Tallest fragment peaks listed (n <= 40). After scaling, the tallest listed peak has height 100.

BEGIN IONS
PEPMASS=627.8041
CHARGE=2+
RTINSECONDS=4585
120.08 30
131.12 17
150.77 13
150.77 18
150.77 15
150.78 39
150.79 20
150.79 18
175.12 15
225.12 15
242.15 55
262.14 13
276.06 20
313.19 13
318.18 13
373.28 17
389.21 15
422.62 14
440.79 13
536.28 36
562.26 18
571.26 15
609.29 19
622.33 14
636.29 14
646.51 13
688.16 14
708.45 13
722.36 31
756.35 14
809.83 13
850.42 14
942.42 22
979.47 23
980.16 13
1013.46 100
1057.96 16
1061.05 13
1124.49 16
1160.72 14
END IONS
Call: IQAADFAFEDK (prob. 99%)
Modifications: none
Formula: C57H83N13O19
Calculated monoisotopic mass: 1253.5928 Da
Mass error: +0.7 ppm
Explained intensity: 40%
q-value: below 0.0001
Organism: Chlamydomonas reinhardtii
Neutral mass: 1253.594 Da
Residues whose order the peaks leave open: A4-D5, A7-E9, D10-K11
What each peak is:
- y2, 262.14
- y5, 609.29
- y6, 756.35
- y8, 942.42
- y9, 1013.46
- y10^2, 571.26
- b2, 242.15
- b3, 313.19
- y10-17, 1124.49
- y10-18^2, 562.26
- b2-17, 225.12
- F immonium, 120.08

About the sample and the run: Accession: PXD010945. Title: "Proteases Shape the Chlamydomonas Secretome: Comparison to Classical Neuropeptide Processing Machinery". The sample is from Chlamydomonas reinhardtii. Digested with trypsin. The instrument in this experiment was Orbitrap Fusion.